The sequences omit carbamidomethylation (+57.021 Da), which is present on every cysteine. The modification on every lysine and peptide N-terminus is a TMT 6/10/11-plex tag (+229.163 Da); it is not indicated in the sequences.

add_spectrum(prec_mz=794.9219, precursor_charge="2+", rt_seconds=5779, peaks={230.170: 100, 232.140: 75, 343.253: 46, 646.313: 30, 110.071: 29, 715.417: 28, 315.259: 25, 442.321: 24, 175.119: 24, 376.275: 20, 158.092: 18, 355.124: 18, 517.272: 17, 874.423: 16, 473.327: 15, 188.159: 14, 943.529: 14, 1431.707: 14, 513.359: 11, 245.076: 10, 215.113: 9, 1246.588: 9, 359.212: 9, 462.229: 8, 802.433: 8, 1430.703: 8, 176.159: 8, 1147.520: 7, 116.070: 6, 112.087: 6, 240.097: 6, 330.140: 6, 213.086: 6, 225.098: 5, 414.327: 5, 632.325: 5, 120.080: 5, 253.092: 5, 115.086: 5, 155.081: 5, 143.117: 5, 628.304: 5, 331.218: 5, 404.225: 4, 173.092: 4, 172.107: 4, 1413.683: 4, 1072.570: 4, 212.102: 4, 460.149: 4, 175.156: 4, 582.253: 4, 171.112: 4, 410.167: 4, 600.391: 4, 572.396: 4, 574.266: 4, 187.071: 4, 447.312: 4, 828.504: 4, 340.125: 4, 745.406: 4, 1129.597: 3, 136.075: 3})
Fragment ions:
imm. R-NH3: 112.09
VA-CO internal: 143.12
y1-NH3: 158.09
VA internal: 171.11
y1: 175.12
EG internal: 187.07
y2-NH3: 215.11
tag ion: 230.17
y2: 232.14
DE internal: 245.08
a1: 315.26
y3-NH3: 330.14
b1: 343.25
a2: 414.33
b2: 442.32
b3: 513.36
y5: 517.27
a4: 572.40
y11(2+): 574.27
b4: 600.39
y6-H2O: 628.30
y6: 646.31
b5: 715.42
b6: 828.50
y8: 874.42
b7: 943.53
b8: 1072.57
b9: 1129.60
y11: 1147.52
y12: 1246.59
ID: LVASDLDEGLN(+0.98)GR
Assignment confidence: firm, 99%
Precursor mass error: -0.9 ppm | Cleavages seen: 11 of 12 | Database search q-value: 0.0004 | Taxon: Homo sapiens

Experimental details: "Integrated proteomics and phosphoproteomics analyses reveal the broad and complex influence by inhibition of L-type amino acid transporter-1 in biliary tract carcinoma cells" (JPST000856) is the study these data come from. The sample comes from Homo sapiens. Sample details: strain: KKU-213; material: biliary tract cancer cells; extract: whole proteome. The digesting enzyme was trypsin. Spectra were acquired on Q Exactive.